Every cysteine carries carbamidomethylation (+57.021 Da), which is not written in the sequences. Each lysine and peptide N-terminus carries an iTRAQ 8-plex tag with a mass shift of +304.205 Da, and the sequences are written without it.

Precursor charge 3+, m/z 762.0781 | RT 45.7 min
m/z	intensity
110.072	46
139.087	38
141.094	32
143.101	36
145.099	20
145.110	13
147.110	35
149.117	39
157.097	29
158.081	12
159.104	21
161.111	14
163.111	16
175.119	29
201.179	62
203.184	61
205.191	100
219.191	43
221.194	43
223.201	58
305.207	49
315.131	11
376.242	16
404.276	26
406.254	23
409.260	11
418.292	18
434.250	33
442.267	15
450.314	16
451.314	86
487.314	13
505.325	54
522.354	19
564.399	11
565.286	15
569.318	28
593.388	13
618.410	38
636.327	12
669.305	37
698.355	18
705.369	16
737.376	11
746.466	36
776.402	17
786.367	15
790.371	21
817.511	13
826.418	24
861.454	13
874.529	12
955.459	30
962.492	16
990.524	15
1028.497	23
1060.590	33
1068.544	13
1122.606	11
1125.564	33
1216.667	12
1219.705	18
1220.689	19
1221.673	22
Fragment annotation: 175.119 -> y1+ | 569.318 -> y5+ | 698.355 -> y6+ | 826.418 -> y7+ | 955.459 -> y8+ | 1068.544 -> y9+ | 1125.564 -> y10+ | 406.254 -> b1+ | 505.325 -> b2+ | 618.410 -> b3+ | 746.466 -> b4+ | 817.511 -> b5+ | 874.529 -> b6+ | 1060.590 -> b8+ | 1216.667 -> b10+ | 487.314 -> b2-H2O+ | 315.131 -> int(QEG) | 110.072 -> imm. H
Possible peptides:
1. TVLQAGADVGIEQEGTVHR (99%)
Precursor error: -0.0 ppm
Matched intensity: 27%
Order not shown by the fragments: A7-D8, G15-H18

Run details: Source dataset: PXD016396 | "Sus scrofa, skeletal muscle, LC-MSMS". The sample was obtained from Sus scrofa domesticus. Sample conditions: run type: fraction series; strain: Duroc x Landrace x Large White crossbred; material: longissimus dorsi skeletal muscle; multiplexed diets: control (1.31% lysine), lysine deficiency (0.83% lysine), lysine rescue, pooled reference; fraction: 10. The proteins were cleaved with trypsin. The instrument in this experiment was Orbitrap Fusion; ions were fragmented by HCD.